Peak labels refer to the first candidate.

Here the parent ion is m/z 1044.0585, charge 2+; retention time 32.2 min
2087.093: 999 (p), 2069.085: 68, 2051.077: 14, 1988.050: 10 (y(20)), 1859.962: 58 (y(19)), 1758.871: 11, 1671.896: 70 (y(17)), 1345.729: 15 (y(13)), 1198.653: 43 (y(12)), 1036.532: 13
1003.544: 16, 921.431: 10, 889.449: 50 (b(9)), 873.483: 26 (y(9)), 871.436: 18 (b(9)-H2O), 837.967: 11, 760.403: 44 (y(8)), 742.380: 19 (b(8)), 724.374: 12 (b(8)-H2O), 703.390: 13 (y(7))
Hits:
- VQTSPAGTFPVELGPAVAAM(+15.99)K [high, 90%]
Calculated monoisotopic mass: 2086.0769 Da; Bond coverage: 8 of 20; Neutral mass: 2086.102 Da; Order not shown by the fragments: T3-S4, P5-T8, P10-E12, P15-K21

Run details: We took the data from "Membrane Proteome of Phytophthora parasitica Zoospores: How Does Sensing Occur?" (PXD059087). Organism(s): Phytophthora nicotianae. The proteins had been digested by trypsin. The mass spectrometer used for acquisition was timsTOF Pro.